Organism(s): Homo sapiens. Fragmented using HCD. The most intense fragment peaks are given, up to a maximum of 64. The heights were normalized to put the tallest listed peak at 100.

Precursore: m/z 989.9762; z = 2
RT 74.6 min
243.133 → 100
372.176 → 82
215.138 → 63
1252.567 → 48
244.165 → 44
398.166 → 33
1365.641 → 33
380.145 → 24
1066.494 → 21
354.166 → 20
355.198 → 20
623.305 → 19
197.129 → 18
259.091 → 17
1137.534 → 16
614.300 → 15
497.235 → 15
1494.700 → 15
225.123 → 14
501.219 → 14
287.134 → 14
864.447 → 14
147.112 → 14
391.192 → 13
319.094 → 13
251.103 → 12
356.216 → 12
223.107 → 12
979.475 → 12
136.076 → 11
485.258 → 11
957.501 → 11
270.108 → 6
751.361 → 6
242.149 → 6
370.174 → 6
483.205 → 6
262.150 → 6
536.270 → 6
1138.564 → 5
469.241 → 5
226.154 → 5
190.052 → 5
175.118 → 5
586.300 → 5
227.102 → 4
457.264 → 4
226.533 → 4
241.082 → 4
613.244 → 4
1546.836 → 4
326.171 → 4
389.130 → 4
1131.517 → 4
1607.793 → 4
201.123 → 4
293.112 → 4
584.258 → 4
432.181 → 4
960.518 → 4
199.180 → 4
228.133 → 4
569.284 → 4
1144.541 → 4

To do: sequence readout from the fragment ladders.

The neutral mass of the precursor (m/z 989.9762, 2+) is 1977.938 Da.

With water plus a proton (19.018) as the starting point, the y ladder from the C-terminus reads:
y1 147.112: +128.094 = K
y2 244.165: +97.053 = P
y4 536.270: +292.105 = a gap, perhaps E + Y
y5 623.305: +87.035 = S
y6 751.361: +128.056 = Q
y7 864.447: +113.086 = L/I
y8 979.475: +115.028 = D
y9 1066.494: +87.019 = S
y10 1137.534: +71.040 = A
y11 1252.567: +115.033 = D
y12 1365.641: +113.074 = L/I
y13 1494.700: +129.059 = E
y14 1607.793: +113.093 = L/I
Subtract the last y ion from the whole peptide (MH+): 371.15 = a stretch of undetermined residues

Stepping through the b ions from the N-terminus, beginning from a proton (1.007):
b2 243.133: +242.126 = a gap, perhaps E + L/I, or K + N
b3 372.176: +129.043 = E
b4 485.258: +113.082 = L/I
b5 614.300: +129.042 = E

Partial sequence: {242.126}ELELDASDLQS{292.105}PK. L stands for leucine or isoleucine, which have the same mass.

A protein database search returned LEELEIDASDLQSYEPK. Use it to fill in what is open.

The gap of 242.126 is LE, calculated 242.127.
The gap of 292.105 is YE, calculated 292.106.
Calculated mass 1977.942 Da; observed 1977.938 Da.

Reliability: 99%
Explained peaks:
| m/z | ion |
|---|---|
| 147.112 | y1 |
| 244.165 | y2 |
| 536.270 | y4 |
| 623.305 | y5 |
| 751.361 | y6 |
| 864.447 | y7 |
| 979.475 | y8 |
| 1066.494 | y9 |
| 1137.534 | y10 |
| 569.284 | y10^2 |
| 1252.567 | y11 |
| 1365.641 | y12 |
| 1494.700 | y13 |
| 1607.793 | y14 |
| 243.133 | b2 |
| 372.176 | b3 |
| 485.258 | b4 |
| 614.300 | b5 |
| 226.154 | y2-H2O |
| 355.198 | y3-H2O |
| 225.123 | b2-H2O |
| 354.166 | b3-H2O |
| 215.138 | a2 |
| 457.264 | a4 |
| 223.107 | internal-SY-CO |
| 227.102 | internal-EP |
| 241.082 | internal-EE-H2O |
| 242.149 | internal-LQ |
| 251.103 | internal-SY |
| 259.091 | internal-EE |
| 293.112 | internal-YE |
| 356.216 | internal-LEI |
| 380.145 | internal-SYE |
| 389.130 | internal-DASD |
| 501.219 | internal-EELE |
| 136.076 | immonium Y |